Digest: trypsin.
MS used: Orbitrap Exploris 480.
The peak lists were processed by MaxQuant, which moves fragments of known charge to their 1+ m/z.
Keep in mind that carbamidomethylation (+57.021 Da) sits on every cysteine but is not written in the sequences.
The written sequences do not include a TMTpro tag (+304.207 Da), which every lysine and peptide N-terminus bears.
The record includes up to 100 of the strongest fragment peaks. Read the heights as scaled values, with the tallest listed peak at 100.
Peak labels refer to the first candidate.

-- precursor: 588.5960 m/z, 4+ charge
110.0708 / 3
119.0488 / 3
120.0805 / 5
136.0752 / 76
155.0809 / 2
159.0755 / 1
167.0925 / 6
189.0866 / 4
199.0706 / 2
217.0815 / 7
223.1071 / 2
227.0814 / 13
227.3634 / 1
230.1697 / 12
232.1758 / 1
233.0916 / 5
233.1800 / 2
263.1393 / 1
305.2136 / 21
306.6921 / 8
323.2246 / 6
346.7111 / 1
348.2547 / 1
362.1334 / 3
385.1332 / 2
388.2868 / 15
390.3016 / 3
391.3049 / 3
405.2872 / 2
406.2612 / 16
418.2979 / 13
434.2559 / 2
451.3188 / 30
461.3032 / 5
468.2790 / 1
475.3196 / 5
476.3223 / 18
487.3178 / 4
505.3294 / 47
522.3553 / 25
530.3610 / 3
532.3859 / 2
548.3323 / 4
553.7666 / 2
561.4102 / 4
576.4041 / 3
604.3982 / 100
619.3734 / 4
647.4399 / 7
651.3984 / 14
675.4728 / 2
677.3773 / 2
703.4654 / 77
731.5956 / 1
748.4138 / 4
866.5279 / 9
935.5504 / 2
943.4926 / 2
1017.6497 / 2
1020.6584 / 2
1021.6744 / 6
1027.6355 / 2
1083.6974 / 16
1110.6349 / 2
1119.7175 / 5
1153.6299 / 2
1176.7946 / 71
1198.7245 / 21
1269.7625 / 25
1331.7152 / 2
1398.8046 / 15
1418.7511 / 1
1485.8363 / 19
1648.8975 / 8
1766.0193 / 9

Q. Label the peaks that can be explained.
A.
  136.08 imm(Y)
  189.09 int. SE-CO
  199.07 int. SE-H2O
  217.08 int. SE
  263.14 int. VY
  305.21 cleaved tag
  406.26 b1
  451.32 y1
  487.32 b2-H2O
  505.33 b2
  522.36 y2
  548.33 int. DK
  576.40 a3
  604.40 b3
  619.37 int. ADK
  651.40 y3
  675.47 a4
  677.38 int. DKE
  703.47 b4
  748.41 int. EADK
  866.53 b5
  935.55 b6-H2O
  1083.70 y4
  1153.63 b8
  1198.72 y5
  1269.76 y6
  1398.80 y7
  1485.84 y8
  1648.90 y9

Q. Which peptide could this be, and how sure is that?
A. {"TVVVYSEADKEAK": 0.99}

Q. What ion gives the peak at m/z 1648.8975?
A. The peak at m/z 1648.8975 is assigned to y9, which represents the last 9 residues (YSEADKEAK), charge 1+.

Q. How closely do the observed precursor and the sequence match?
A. The mass error is -0.7 ppm, as the calculated m/z is 588.5964.

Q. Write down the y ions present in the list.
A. y1, y2, y3, y4, y5, y6, y7, y8 and y9.

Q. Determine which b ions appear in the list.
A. b1, b2, b3, b4, b5 and b8.